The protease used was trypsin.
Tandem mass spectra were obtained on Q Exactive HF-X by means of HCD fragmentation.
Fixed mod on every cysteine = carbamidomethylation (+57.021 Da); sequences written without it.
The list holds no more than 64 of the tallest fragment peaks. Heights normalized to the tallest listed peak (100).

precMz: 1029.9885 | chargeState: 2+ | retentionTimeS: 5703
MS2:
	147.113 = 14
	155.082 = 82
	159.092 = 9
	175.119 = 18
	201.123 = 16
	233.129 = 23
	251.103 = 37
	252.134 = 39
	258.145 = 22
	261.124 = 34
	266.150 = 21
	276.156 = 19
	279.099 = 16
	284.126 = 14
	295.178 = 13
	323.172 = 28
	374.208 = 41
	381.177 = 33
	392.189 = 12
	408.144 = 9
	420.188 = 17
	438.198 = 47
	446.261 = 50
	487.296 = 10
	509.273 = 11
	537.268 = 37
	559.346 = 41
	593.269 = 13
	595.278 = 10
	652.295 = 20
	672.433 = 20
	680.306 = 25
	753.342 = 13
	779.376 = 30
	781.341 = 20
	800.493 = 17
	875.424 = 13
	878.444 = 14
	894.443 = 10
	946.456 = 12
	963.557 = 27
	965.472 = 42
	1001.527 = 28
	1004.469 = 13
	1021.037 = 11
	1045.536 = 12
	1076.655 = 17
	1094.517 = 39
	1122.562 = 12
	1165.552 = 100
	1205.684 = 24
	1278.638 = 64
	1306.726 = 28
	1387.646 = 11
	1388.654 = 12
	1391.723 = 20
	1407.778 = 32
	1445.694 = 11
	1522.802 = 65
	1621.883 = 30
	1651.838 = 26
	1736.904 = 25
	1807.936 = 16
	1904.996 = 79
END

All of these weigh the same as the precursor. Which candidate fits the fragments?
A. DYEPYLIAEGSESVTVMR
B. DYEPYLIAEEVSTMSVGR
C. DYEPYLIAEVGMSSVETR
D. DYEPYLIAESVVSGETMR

D fits best. The matched b and y ions number 10 for A, 10 for B, 10 for C and 14 for D.

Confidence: 0.99
Ion assignments:
175.119	y1
251.103	a2
279.099	b2
374.208	PYL internal
408.144	b3
487.296	PYLI internal
593.269	y5
680.306	y6
779.376	y7
781.341	b6
878.444	y8
965.472	b8
1094.517	b9
1165.552	y11
1278.638	y12
1391.723	y13
1651.838	y15
Likely interfering peptide: GPPADVDTTELYQILGIEK (2+, m/z 1030.03): y1 147.113, b2 155.082, b3 252.134, y2 276.156, b4 323.172, b5 438.198, y4 446.261, b6 537.268, y5 559.346, b7 652.295, y6 672.433, b8 753.342, y7 800.493, y8 963.557, y10 1205.684, y11 1306.726, b13 1387.646, y12 1407.778, y13 1522.802, y14 1621.883, y15 1736.904, y16 1807.936, y17 1904.996